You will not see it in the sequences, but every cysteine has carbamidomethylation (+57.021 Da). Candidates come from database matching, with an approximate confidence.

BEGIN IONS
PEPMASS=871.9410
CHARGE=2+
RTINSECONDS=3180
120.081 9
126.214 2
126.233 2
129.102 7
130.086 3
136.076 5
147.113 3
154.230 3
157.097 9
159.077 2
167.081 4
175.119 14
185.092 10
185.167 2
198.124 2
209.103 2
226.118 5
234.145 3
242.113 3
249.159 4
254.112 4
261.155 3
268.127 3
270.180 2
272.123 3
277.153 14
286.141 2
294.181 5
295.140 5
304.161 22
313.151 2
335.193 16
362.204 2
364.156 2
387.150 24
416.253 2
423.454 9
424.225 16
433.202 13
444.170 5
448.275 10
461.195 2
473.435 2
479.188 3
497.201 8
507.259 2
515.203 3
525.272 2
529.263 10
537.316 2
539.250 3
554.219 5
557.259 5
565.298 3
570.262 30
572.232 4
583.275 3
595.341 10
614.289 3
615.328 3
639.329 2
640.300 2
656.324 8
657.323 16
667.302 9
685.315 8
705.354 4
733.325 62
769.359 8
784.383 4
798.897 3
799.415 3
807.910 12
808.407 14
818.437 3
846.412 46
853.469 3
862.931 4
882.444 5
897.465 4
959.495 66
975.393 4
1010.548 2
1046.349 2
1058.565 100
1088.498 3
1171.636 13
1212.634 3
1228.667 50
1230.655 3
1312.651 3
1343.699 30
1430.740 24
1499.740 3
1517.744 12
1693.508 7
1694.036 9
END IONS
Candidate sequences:
1. AGPSSDGIVLIYHEER | high
PTMs: none
Intensity explained: 75%
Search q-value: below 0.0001
Measured neutral mass: 1741.867 Da
Order not shown by the fragments: A1-G2
Ions assigned: y(1) = 175.12, y(2) = 304.16, y(3) = 433.20, y(4) = 570.26, y(5) = 733.33, y(6) = 846.41, y(7) = 959.50, y(8) = 1058.57, y(9) = 1171.64, y(10) = 1228.67, y(11) = 1343.70, y(12) = 1430.74, y(13) = 1517.74, y(14)++ = 807.91, b(3) = 226.12, b(4) = 313.15, b(6) = 515.20, b(7) = 572.23, b(8) = 685.32, b(9) = 784.38, b(10) = 897.47, b(11) = 1010.55, y(13)-H2O = 1499.74, y(14)-H2O++ = 798.90, b(4)-H2O = 295.14, b(6)-H2O = 497.20, b(7)-H2O = 554.22, b(8)-H2O = 667.30, a(3) = 198.12, a(8) = 657.32, precursor-H2O++ = 862.93, internal-PS-CO = 157.10, internal-PS-H2O = 167.08, internal-PS = 185.09, internal-GPS = 242.11, internal-IY-CO = 249.16, internal-PSS-H2O = 254.11, internal-GIV = 270.18, internal-PSS = 272.12, internal-IY = 277.15, internal-DGI = 286.14, internal-PSSD = 387.15, internal-PSSDG = 444.17, internal-PSSDGI = 557.26, immonium Y = 136.08, y(14)++ isotope = 808.41

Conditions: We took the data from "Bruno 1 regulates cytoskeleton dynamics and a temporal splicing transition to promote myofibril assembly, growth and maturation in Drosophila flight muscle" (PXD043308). This one is from Drosophila melanogaster. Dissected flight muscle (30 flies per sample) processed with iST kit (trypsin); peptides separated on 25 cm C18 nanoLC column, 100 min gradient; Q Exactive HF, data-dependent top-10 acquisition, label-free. Sample conditions: material: flight muscle. Protein digestion was performed with trypsin. Data were collected with HCD fragmentation on Q Exactive HF.